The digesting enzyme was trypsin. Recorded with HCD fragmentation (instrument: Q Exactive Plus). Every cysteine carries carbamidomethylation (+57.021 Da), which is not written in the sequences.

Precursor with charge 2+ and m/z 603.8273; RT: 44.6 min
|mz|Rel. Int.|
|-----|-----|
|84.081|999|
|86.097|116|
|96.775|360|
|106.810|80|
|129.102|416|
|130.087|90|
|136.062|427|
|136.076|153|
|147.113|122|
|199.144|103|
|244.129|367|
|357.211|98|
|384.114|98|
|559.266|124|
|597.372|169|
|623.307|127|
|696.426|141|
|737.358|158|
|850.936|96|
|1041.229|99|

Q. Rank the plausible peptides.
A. KDLINAGANYK - 99%

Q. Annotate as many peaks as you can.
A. immonium K-NH3 = 84.081, y1-H2O+ = 129.102, b2+ = 244.129, y7+ = 737.358, immonium Y = 136.076, y1+ = 147.113, immonium L/I = 86.097, b3+ = 357.211, y1-NH3+ = 130.087